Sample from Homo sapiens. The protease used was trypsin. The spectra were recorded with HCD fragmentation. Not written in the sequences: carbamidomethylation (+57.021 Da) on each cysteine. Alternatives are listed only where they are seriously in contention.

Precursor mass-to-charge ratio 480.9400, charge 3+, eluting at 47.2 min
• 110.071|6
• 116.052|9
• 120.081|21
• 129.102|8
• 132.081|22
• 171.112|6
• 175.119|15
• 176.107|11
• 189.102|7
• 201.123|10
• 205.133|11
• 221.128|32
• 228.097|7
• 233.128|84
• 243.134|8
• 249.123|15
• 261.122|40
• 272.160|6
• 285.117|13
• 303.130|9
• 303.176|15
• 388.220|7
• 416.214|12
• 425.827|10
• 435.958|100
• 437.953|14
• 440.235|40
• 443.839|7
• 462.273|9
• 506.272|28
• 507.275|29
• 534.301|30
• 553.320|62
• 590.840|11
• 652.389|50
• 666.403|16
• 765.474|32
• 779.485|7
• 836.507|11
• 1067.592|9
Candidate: [Acetyl]-AFIGSSALVIHQR
Match confidence: 90%
Modifications: acetylation on the N-terminus; Formula: C65H105N19O18; Backbone bonds with an ion: 10 of 12; From protein: Zinc finger protein with KRAB and SCAN domains 3 (ZKSCAN3, Q9BRR0); Protein positions: 350-362; Organism: Homo sapiens; Neutral mass: 1439.798 Da; Order taken from the database: A1-F2, G4-S5
Labelled peaks: 110.071 (imm(H)), 120.081 (imm(F)), 171.112 (internal IG), 175.119 (y1), 233.128 (a2), 261.122 (b2), 272.160 (internal SAL), 303.130 (internal GSSA), 303.176 (y2), 440.235 (y3), 462.273 (y8^2+), 534.301 (y10^2+), 553.320 (y4), 590.840 (y11^2+), 652.389 (y5), 765.474 (y6), 836.507 (y7), 1067.592 (y10)